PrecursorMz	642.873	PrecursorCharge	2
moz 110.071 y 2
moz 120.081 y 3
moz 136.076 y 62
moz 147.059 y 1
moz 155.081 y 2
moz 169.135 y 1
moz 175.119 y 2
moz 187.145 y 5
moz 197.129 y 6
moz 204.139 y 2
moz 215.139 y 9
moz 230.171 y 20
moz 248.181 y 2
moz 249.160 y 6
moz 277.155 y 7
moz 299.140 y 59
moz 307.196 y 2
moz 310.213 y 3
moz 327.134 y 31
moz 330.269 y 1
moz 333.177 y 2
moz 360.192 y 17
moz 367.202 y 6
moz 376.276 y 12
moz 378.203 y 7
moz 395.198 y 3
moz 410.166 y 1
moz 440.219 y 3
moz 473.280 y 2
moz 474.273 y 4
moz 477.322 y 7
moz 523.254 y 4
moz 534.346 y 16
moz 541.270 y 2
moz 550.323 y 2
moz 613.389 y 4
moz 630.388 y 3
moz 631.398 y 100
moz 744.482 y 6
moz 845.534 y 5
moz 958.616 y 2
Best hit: YYLTLPGTK[TMT6plex]
How sure: 99%
Also possible: -
Monoisotopic mass: 1283.7328 Da
Backbone bonds with an ion: 7 of 8
Organism: Mus musculus
Measured neutral mass: 1283.731 Da
Order not fixed by the main ion series: none
Matched peaks: 376.276 y1 +K[TMT6plex] | 477.322 y2 +T | 534.346 y3 +G | 631.398 y4 +P | 744.482 y5 +L | 845.534 y6 +T | 958.616 y7 +L | 327.134 b2 +YY | 440.219 b3 +L | 541.270 b4 +T | 613.389 y4-H2O | 307.196 y4-H2O^2+ | 523.254 b4-H2O | 299.140 a2 | 155.081 PG internal | 187.145 LT-CO internal | 197.129 LT-H2O internal | 215.139 LT internal | 249.160 YL-CO internal | 277.155 YL internal | 360.192 YLT-H2O internal | 378.203 YLT internal | 136.076 imm. Y | 230.171 intact tag

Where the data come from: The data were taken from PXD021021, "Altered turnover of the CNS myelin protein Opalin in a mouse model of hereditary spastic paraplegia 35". organism=Mus musculus. Experimental condition: material: brain myelin; mixed conditions: wild type and FA2H knockout at 6, 13 and 17 months. The peptides come from proteins digested with trypsin. Acquired on LTQ Orbitrap Velos. These are deconvoluted peaks, so an ion of higher charge, the precursor included, can appear at its 1+ m/z.